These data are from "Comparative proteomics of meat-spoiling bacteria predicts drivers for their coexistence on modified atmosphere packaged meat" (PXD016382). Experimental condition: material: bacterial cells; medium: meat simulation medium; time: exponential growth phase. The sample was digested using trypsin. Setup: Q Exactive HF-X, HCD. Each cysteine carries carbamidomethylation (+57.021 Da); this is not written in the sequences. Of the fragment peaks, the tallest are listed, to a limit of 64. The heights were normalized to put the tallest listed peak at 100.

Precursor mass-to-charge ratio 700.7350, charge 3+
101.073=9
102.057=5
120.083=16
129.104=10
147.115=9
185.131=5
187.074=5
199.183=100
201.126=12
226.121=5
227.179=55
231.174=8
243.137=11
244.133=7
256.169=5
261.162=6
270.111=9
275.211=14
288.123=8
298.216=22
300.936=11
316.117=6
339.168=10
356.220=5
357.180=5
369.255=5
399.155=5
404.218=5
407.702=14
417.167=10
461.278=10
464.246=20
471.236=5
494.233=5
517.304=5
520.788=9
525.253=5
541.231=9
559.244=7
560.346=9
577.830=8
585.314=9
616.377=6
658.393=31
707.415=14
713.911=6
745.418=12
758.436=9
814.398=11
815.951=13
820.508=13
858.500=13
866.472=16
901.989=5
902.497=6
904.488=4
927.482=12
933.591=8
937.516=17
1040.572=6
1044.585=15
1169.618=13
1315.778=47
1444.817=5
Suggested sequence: LIAATN(deam)AEPGDLLLFVADKK
Chance of being right: 98%
Elemental formula: C96H158N22O30
Mass error: +15.1 ppm
Matched intensity: 66%
Source protein: Aspartate--tRNA ligase (aspS, A0A7Z8CXB2)
Protein's organism: Carnobacterium divergens
Precursor neutral mass: 2099.183 Da
Ion assignments: 147.115 [y1]; 275.211 [y2]; 461.278 [y4]; 560.346 [y5]; 707.415 [y6]; 820.508 [y7]; 933.591 [y8]; 1315.778 [y12]; 658.393 [y12 2+]; 1444.817 [y13]; 758.436 [y14 2+]; 815.951 [y15 2+]; 866.472 [y16 2+]; 901.989 [y17 2+]; 937.516 [y18 2+]; 227.179 [b2]; 298.216 [b3]; 369.255 [b4]; 129.104 [y1-H2O]; 713.911 [y13-H2O 2+]; 199.183 [a2]; 185.131 [internal IA]; 187.074 [internal N(deam)A]; 244.133 [internal DK]; 256.169 [internal IAA]; 261.162 [internal LF]; 270.111 [internal PGD]; 288.123 [internal ATN(deam)]; 316.117 [internal N(deam)AE]; 399.155 [internal EPGD]; 417.167 [internal TN(deam)AE]; 102.057 [E immonium]; 120.083 [F immonium]; 902.497 [y17 2+ 13C]